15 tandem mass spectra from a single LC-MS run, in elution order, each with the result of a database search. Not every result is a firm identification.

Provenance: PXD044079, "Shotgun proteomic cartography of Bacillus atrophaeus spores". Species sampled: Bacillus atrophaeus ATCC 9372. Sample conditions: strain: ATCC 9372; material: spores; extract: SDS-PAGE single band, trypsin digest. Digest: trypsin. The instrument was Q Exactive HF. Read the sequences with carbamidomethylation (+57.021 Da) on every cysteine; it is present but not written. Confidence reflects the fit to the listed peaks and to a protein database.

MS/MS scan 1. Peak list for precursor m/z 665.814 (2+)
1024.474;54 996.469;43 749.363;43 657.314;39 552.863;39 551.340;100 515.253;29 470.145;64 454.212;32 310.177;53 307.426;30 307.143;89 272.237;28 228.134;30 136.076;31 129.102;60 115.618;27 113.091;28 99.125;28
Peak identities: 307.143 [y2 +CK], 454.212 [y3 +F], 515.253 [b4], 749.363 [b6 +AY], 1024.474 [b8 +QF], 129.102 [y1-H2O], 136.076 [immonium Y]
Candidates, best first:
#1 RKDDAYQFCK (probable)
Calculated mass: 1329.6136 Da
Precursor neutral mass: 1329.613 Da

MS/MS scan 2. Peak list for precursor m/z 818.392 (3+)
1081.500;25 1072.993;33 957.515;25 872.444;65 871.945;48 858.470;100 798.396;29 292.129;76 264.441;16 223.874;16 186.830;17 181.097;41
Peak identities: 858.470 [y7], 871.945 [y15 2+], 292.129 [b2 +YQ], 1072.993 [y19-NH3 2+], 872.444 [y15 2+ isotope]
Candidates, best first:
#1 YQANSM[+15.9949]PDDTQTKVPTIDREK (possible)
Precursor neutral mass: 2452.154 Da

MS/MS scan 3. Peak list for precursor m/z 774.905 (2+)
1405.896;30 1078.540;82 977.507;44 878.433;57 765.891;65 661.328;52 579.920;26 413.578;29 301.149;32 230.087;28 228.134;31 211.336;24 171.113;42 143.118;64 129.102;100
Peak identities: 878.433 [y8], 977.507 [y9 +V], 1078.540 [y10 +T], 171.113 [b2 +AV], 228.134 [b3 +G], 129.102 [y1-H2O], 301.149 [y3-NH3], 143.118 [a2], 765.891 [p-H2O 2+]
Candidates, best first:
#1 AVGDKTVSIMQTNGK (probable)
Calculated mass: 1547.7977 Da
Precursor neutral mass: 1547.795 Da

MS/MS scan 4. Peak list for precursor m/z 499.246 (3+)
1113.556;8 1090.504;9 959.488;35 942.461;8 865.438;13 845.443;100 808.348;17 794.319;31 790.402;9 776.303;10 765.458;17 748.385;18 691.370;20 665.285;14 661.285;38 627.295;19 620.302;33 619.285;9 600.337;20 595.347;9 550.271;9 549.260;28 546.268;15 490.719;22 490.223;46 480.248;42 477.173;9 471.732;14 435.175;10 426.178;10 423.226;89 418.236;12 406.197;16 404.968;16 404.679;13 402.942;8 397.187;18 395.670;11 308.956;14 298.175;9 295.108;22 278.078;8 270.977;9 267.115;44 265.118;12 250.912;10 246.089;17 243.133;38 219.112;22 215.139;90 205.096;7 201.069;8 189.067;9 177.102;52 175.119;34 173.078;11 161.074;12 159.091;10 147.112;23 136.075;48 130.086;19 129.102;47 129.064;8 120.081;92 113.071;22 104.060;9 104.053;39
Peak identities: 175.119 [y1 +R], 418.236 [y3 +KD], 691.370 [y6 +SSV], 748.385 [y7 +G], 845.443 [y8 +P], 423.226 [y8 2+], 959.488 [y9 +N], 480.248 [y9 2+], 627.295 [y11 2+ +YM], 243.133 [b2 +LE], 406.197 [b3 +Y], 942.461 [y9-NH3], 471.732 [y9-NH3 2+], 215.139 [a2], 104.053 [immonium M], 136.075 [immonium Y]
Candidates, best first:
#1 LEYMNPGSSVKDR (confident)
Calculated mass: 1494.7137 Da
Precursor neutral mass: 1494.716 Da

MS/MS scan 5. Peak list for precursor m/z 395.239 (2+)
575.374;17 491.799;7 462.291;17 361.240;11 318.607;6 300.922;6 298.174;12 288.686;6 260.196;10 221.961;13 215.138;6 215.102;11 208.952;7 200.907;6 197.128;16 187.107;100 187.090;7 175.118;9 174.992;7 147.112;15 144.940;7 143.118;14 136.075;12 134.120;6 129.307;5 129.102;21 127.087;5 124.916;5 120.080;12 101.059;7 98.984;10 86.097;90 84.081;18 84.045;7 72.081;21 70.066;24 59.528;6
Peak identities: 147.112 [y1 +K], 260.196 [y2 +L], 361.240 [y3 +T], 462.291 [y4 +T], 575.374 [y5 +I], 215.102 [b2 +DV], 129.102 [y1-H2O], 187.107 [a2], 197.128 [internal IT-H2O], 215.138 [internal IT], 72.081 [immonium V], 84.081 [immonium K-NH3], 86.097 [immonium L/I]
Candidates, best first:
#1 DVITTLK (confident)
Calculated mass: 788.4644 Da
Precursor neutral mass: 788.463 Da

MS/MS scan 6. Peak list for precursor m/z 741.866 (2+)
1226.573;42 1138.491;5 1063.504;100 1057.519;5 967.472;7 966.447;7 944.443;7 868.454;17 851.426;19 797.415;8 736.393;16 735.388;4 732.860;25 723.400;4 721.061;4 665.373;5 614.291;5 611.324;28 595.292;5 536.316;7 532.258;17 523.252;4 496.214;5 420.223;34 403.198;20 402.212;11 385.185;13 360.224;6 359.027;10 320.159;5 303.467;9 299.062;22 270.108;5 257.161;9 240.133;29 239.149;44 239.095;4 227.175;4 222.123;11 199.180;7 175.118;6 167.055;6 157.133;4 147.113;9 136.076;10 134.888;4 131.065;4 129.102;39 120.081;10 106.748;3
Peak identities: 175.118 [y1 +R], 536.316 [y4 +LFT], 665.373 [y5 +E], 736.393 [y6 +A], 851.426 [y7 +D], 966.447 [y8 +D], 1063.504 [y9 +P], 532.258 [y9 2+], 1226.573 [y10 +Y], 257.161 [b2 +QK], 420.223 [b3 +Y], 523.252 [y9-H2O 2+], 239.149 [b2-H2O], 240.133 [b2-NH3], 402.212 [b3-H2O], 403.198 [b3-NH3], 614.291 [b5-H2O], 595.292 [b10-H2O 2+], 732.860 [p-H2O 2+], 120.081 [immonium F], 136.076 [immonium Y]
Candidates, best first:
#1 QKYPDDAELFTR (confident)
Calculated mass: 1481.7151 Da
Precursor neutral mass: 1481.717 Da

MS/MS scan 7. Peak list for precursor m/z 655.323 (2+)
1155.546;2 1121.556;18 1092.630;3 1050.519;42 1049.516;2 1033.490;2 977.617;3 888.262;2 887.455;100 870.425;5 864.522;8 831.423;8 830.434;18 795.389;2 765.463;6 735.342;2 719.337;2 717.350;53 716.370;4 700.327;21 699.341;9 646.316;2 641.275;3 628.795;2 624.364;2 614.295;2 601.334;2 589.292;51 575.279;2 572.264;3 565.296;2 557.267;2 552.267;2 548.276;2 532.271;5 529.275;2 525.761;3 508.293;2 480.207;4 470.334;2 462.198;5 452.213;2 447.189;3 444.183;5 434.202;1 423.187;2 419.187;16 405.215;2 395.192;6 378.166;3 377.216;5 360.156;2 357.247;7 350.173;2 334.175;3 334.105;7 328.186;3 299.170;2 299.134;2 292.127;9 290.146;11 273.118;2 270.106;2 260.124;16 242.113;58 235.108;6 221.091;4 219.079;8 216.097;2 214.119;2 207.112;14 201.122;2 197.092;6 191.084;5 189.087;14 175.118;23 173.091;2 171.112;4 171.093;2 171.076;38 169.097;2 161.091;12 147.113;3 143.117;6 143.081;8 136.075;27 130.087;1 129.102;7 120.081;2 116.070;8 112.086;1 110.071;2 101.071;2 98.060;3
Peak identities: 175.118 [y1 +R], 290.146 [y2 +D], 419.187 [y3 +E], 532.271 [y4 +I], 589.292 [y5 +G], 717.350 [y6 +Q], 830.434 [y7 +I], 887.455 [y8 +G], 1050.519 [y9 +Y], 525.761 [y9 2+], 1121.556 [y10 +A], 189.087 [b2 +ST], 260.124 [b3 +A], 423.187 [b4 +Y], 480.207 [b5 +G], 273.118 [y2-NH3], 572.264 [y5-NH3], 699.341 [y6-H2O], 700.327 [y6-NH3], 350.173 [y6-H2O 2+], 870.425 [y8-NH3], 1033.490 [y9-NH3], 171.076 [b2-H2O], 242.113 [b3-H2O], 462.198 [b5-H2O], 575.279 [b6-H2O], 161.091 [a2], 395.192 [a4], 452.213 [a5], 646.316 [p-H2O 2+], 143.117 [internal GI-CO], 171.112 [internal GI], 173.091 [internal TA], 207.112 [internal AY-CO], 221.091 [internal YG], 235.108 [internal AY], 292.127 [internal AYG], 299.170 [internal GIQ], 334.175 [internal YGI], 405.215 [internal AYGI], 101.071 [immonium Q], 112.086 [immonium R-NH3], 136.075 [immonium Y]
Candidates, best first:
#1 STAYGIQGIEDR (confident)
Calculated mass: 1308.6310 Da
Precursor neutral mass: 1308.631 Da

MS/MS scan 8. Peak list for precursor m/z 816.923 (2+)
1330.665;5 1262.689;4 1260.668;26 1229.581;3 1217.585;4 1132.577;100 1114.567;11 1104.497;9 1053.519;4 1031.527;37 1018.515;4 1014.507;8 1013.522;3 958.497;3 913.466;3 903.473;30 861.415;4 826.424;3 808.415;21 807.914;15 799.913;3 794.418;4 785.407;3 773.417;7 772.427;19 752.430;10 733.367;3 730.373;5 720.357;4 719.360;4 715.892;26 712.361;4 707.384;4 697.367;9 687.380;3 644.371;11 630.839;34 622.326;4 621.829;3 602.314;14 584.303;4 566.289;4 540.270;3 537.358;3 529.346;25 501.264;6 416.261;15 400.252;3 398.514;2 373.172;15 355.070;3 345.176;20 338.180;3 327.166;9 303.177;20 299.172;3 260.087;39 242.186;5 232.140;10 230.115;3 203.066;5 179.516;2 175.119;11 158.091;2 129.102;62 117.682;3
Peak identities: 175.119 [y1 +R], 232.140 [y2 +G], 303.177 [y3 +A], 416.261 [y4 +I], 529.346 [y5 +I], 644.371 [y6 +D], 772.427 [y7 +Q], 903.473 [y8 +M], 1031.527 [y9 +Q], 1132.577 [y10 +T], 1260.668 [y11 +K], 630.839 [y11 2+], 687.380 [y12 2+ +L], 715.892 [y13 2+ +G], 203.066 [b2 +SD], 260.087 [b3 +G], 373.172 [b4 +L], 501.264 [b5 +K], 602.314 [b6 +T], 730.373 [b7 +Q], 861.415 [b8 +M], 1104.497 [b10 +QD], 1217.585 [b11 +I], 1330.665 [b12 +I], 158.091 [y1-NH3], 1013.522 [y9-H2O], 1014.507 [y9-NH3], 1114.567 [y10-H2O], 621.829 [y11-H2O 2+], 622.326 [y11-NH3 2+], 707.384 [y13-NH3 2+], 584.303 [b6-H2O], 712.361 [b7-H2O], 345.176 [a4], 807.914 [p-H2O 2+], 808.415 [p-NH3 2+], 230.115 [internal TQ], 242.186 [internal LK], 400.252 [internal GLKT]
Candidates, best first:
#1 SDGLKTQMQDIIAGR (confident)
Calculated mass: 1631.8301 Da
Precursor neutral mass: 1631.831 Da

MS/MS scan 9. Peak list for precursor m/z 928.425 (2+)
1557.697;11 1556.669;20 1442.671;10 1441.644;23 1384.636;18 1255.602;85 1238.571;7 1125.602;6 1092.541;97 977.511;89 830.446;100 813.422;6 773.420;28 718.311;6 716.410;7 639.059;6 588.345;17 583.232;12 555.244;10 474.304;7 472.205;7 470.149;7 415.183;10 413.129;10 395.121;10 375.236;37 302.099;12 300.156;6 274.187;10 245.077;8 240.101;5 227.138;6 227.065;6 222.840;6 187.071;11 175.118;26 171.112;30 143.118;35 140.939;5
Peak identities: 175.118 [y1 +R], 274.187 [y2 +V], 375.236 [y3 +T], 474.304 [y4 +V], 588.345 [y5 +N], 716.410 [y6 +Q], 773.420 [y7 +G], 830.446 [y8 +G], 977.511 [y9 +F], 1092.541 [y10 +D], 1255.602 [y11 +Y], 1384.636 [y12 +E], 1441.644 [y13 +G], 1556.669 [y14 +D], 171.112 [b2 +GL], 300.156 [b3 +E], 415.183 [b4 +D], 472.205 [b5 +G], 813.422 [y8-NH3], 1238.571 [y11-NH3], 583.232 [b6-H2O], 143.118 [a2], 187.071 [internal GE], 227.065 [internal ED-H2O], 245.077 [internal ED], 302.099 [internal EDG]
Candidates, best first:
#1 GLEDGEYDFGGQNVTVR (confident)
Calculated mass: 1854.8384 Da
Precursor neutral mass: 1854.835 Da

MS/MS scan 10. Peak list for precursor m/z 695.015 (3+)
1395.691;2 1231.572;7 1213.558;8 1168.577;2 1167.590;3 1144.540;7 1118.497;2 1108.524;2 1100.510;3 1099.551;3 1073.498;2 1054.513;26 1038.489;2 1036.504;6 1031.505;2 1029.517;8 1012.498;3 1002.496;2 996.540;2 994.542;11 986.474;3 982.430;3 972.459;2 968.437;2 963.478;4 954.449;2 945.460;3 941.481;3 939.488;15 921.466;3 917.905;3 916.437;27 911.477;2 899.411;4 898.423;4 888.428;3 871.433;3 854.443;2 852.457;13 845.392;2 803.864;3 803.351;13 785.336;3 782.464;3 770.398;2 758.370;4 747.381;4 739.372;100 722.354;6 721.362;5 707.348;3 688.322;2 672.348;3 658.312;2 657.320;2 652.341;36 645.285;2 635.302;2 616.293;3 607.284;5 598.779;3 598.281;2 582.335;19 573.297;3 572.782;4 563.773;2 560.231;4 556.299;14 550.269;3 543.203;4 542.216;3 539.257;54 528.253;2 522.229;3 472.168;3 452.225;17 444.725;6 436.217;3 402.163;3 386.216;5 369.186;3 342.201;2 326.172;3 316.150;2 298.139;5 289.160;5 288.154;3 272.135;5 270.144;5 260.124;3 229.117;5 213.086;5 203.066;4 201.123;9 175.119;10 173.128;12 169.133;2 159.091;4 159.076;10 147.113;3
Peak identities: 175.119 [y1 +R], 289.160 [y2 +N], 452.225 [y3 +Y], 539.257 [y4 +S], 652.341 [y5 +L], 739.372 [y6 +S], 852.457 [y7 +L], 939.488 [y8 +S], 1054.513 [y9 +D], 1167.590 [y10 +I], 159.076 [b2 +SA], 260.124 [b3 +T], 560.231 [b6 +DNA], 688.322 [b7 +K], 803.351 [b8 +D], 916.437 [b9 +L], 1029.517 [b10 +I], 1144.540 [b11 +D], 572.782 [b11 2+], 1231.572 [b12 +S], 616.293 [b12 2+], 272.135 [y2-NH3], 522.229 [y4-NH3], 721.362 [y6-H2O], 1036.504 [y9-H2O], 472.168 [b5-NH3], 542.216 [b6-H2O], 543.203 [b6-NH3], 785.336 [b8-H2O], 898.423 [b9-H2O], 899.411 [b9-NH3], 1012.498 [b10-NH3], 563.773 [b11-H2O 2+], 1213.558 [b12-H2O], 607.284 [b12-H2O 2+], 707.348 [b14-H2O 2+], 173.128 [internal SL-CO], 201.123 [internal SL], 203.066 [internal DS], 229.117 [internal DL], 270.144 [internal SLS-H2O], 288.154 [internal SLS], 298.139 [internal IDS-H2O], 316.150 [internal IDS], 342.201 [internal DLI], 402.163 [internal ATDN]
Candidates, best first:
#1 SATDNAKDLIDSLSLSYNR (confident)
Calculated mass: 2082.0229 Da
Precursor neutral mass: 2082.023 Da

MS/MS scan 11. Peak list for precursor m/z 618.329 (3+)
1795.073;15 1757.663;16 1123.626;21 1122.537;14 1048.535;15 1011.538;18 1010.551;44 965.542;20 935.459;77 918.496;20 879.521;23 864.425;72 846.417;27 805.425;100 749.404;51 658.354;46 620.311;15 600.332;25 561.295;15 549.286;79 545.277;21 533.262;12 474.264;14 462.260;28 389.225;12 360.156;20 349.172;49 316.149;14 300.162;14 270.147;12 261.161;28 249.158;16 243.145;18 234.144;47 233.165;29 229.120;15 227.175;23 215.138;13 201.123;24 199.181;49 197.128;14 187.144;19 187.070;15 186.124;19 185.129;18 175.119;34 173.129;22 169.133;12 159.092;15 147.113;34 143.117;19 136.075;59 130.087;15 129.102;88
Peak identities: 147.113 [y1 +K], 234.144 [y2 +S], 349.172 [y3 +D], 462.260 [y4 +I], 549.286 [y5 +S], 749.404 [y7 +SL], 864.425 [y8 +D], 935.459 [y9 +A], 1048.535 [y10 +L], 186.124 [b2 +GK], 545.277 [b5 +LDM], 658.354 [b6 +L], 805.425 [b7 +F], 918.496 [b8 +L], 129.102 [y1-H2O], 130.087 [y1-NH3], 846.417 [y8-H2O], 173.129 [internal SL-CO], 185.129 [internal LA], 187.070 [internal AD], 201.123 [internal SL], 233.165 [internal LF-CO], 261.161 [internal LF], 316.149 [internal DSL], 360.156 [internal LDM]
Candidates, best first:
#1 GKLDMLFLADSLSIDSK (confident)
Calculated mass: 1851.9652 Da
Precursor neutral mass: 1851.965 Da

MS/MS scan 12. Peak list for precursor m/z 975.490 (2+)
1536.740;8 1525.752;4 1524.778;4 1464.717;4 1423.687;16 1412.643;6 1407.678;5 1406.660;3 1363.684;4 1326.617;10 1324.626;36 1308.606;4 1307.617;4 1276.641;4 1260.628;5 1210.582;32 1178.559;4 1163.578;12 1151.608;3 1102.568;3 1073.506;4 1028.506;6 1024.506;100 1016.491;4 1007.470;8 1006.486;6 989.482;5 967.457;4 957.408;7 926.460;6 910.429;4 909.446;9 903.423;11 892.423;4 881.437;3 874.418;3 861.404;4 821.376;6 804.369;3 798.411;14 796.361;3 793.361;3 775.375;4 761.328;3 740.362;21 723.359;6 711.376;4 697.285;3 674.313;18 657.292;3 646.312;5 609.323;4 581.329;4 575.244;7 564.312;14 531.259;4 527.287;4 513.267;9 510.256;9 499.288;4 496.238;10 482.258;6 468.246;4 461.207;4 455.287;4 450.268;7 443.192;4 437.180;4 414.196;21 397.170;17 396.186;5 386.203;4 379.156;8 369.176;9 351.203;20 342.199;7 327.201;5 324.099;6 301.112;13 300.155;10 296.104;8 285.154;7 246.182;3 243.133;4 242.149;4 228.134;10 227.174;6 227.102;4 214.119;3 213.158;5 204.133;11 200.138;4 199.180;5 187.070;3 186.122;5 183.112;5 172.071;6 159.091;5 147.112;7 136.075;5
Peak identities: 147.112 [y1 +K], 204.133 [y2 +G], 351.203 [y3 +F], 450.268 [y4 +V], 564.312 [y5 +N], 711.376 [y6 +F], 798.411 [y7 +S], 1024.506 [y9 +PE], 1210.582 [y10 +W], 1324.626 [y11 +N], 1423.687 [y12 +V], 228.134 [b2 +LN], 285.154 [b3 +G], 414.196 [b4 +E], 186.122 [y2-H2O], 910.429 [y8-NH3], 1007.470 [y9-NH3], 1406.660 [y12-NH3], 396.186 [b4-H2O], 397.170 [b4-NH3], 510.256 [b5-NH3], 609.323 [b6-NH3], 723.359 [b7-NH3], 909.446 [b8-NH3], 1006.486 [b9-NH3], 200.138 [a2], 386.203 [a4], 172.071 [internal NG], 187.070 [internal GE], 213.158 [internal LV], 214.119 [internal VN], 227.102 [internal PE], 243.133 [internal EL], 300.155 [internal GEL], 301.112 [internal NGE], 327.201 [internal LVN], 342.199 [internal ELV], 575.244 [internal PESFN], 674.313 [internal PESFNV], 159.091 [immonium W]
Candidates, best first:
#1 LNGELVNWPESFNVFGK (confident)
Calculated mass: 1948.9683 Da
Precursor neutral mass: 1948.965 Da

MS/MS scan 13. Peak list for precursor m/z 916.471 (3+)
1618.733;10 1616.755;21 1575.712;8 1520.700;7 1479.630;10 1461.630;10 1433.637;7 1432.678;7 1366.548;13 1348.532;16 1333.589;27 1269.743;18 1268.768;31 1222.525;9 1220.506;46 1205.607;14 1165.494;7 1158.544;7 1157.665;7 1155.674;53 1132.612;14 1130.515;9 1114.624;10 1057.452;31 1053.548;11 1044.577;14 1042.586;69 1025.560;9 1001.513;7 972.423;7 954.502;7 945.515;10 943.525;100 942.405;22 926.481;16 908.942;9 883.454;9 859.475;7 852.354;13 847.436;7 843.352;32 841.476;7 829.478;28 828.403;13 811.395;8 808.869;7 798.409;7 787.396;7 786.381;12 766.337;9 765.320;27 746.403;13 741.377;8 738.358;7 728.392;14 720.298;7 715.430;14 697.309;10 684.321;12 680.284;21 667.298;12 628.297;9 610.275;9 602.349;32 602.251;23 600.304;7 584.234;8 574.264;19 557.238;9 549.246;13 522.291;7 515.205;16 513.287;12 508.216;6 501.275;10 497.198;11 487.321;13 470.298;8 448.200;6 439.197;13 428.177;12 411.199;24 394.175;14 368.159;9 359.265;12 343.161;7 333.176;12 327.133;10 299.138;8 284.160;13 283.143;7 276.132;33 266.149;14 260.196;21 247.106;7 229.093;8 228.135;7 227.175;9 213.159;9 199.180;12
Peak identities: 260.196 [y2 +IK], 359.265 [y3 +V], 487.321 [y4 +Q], 602.349 [y5 +D], 715.430 [y6 +I], 829.478 [y7 +N], 943.525 [y8 +N], 1042.586 [y9 +V], 1155.674 [y10 +L], 1268.768 [y11 +L], 276.132 [b3 +AGF], 439.197 [b4 +Y], 602.251 [b5 +Y], 765.320 [b6 +Y], 852.354 [b7 +S], 1165.494 [b10 +PSE], 1366.548 [b12 +NS], 1479.630 [b13 +L], 470.298 [y4-NH3], 926.481 [y8-NH3], 1025.560 [y9-NH3], 513.287 [y9-NH3 2+], 1348.532 [b12-H2O], 1461.630 [b13-H2O], 1575.712 [b14-NH3], 411.199 [a4], 574.264 [a5], 199.180 [internal LL-CO], 213.159 [internal LV], 227.175 [internal LL], 228.135 [internal NI], 229.093 [internal NN], 299.138 [internal YY-CO], 327.133 [internal YY], 343.161 [internal NID], 368.159 [internal GFY], 428.177 [internal PSEN], 515.205 [internal PSENS], 628.297 [internal PSENSL]
Candidates, best first:
#1 AGFYYYSPSENSLLLVNNIDQVIK (confident)
Calculated mass: 2746.3854 Da
Precursor neutral mass: 2746.391 Da

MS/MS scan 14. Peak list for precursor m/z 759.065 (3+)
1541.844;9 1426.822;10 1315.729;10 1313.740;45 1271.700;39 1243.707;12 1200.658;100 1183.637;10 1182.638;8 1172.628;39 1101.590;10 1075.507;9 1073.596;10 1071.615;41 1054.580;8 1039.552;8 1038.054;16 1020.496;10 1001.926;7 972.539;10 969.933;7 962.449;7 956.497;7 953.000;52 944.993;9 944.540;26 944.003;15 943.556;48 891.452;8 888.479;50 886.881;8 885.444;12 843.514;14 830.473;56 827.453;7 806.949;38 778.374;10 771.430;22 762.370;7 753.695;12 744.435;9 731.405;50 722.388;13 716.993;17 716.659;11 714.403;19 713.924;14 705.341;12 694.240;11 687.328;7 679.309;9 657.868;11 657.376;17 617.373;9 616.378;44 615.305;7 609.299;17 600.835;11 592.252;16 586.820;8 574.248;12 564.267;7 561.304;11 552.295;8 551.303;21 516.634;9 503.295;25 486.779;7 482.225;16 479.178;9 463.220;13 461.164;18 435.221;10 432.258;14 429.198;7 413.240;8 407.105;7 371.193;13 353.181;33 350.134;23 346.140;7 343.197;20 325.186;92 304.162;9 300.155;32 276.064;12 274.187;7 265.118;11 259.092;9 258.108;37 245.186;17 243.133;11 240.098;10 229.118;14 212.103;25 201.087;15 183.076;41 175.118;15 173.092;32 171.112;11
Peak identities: 175.118 [y1 +R], 304.162 [y2 +E], 432.258 [y3 +K], 503.295 [y4 +A], 616.378 [y5 +L], 731.405 [y6 +D], 830.473 [y7 +V], 943.556 [y8 +L], 1071.615 [y9 +Q], 1200.658 [y10 +E], 600.835 [y10 2+], 1313.740 [y11 +I], 657.376 [y11 2+], 1426.822 [y12 +L], 713.924 [y12 2+], 1541.844 [y13 +D], 771.430 [y13 2+], 806.949 [y14 2+ +A], 888.479 [y15 2+ +Y], 953.000 [y16 2+ +E], 1038.054 [y18 2+ +GI], 201.087 [b2 +EA], 258.108 [b3 +G], 371.193 [b4 +I], 962.449 [b9], 1054.580 [y9-NH3], 1182.638 [y10-H2O], 1183.637 [y10-NH3], 944.003 [y16-H2O 2+], 183.076 [b2-H2O], 240.098 [b3-H2O], 353.181 [b4-H2O], 482.225 [b5-H2O], 173.092 [a2], 343.197 [a4], 171.112 [internal GI], 229.118 [internal DL], 243.133 [internal IE], 300.155 [internal GIE], 350.134 [internal YAD], 413.240 [internal ADLI], 463.220 [internal GIEY], 479.178 [internal EYAD]
Candidates, best first:
#1 EAGIEYADLIEQLVDLAKER (confident)
Calculated mass: 2274.1743 Da
Precursor neutral mass: 2274.173 Da
Further peaks fit a co-eluting peptide: FRLVEVVEEAVII (2+, m/z 758.44): 245.186 [y2], 744.435 [b6], 843.514 [b7], 1101.590 [b9], 1172.628 [b10], 1271.700 [b11]

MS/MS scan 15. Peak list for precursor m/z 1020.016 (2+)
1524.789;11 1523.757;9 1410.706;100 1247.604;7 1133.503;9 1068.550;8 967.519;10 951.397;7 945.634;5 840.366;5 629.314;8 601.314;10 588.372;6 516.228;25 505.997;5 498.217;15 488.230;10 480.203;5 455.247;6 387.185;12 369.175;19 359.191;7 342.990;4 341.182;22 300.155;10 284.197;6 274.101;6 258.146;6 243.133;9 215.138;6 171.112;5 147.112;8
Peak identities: 147.112 [y1 +K], 588.372 [y5], 967.519 [y8 +TFM], 1410.706 [y12], 274.101 [b3 +ESG], 387.185 [b4 +L], 516.228 [b5 +E], 629.314 [b6 +I], 369.175 [b4-H2O], 498.217 [b5-H2O], 359.191 [a4], 488.230 [a5], 601.314 [a6], 171.112 [internal GL], 215.138 [internal LE-CO], 243.133 [internal LE], 258.146 [internal SGL], 300.155 [internal GLE]
Candidates, best first:
#1 ESGLEIPNMTTFMQSLIK (probable)
Calculated mass: 2038.0115 Da
Precursor neutral mass: 2038.017 Da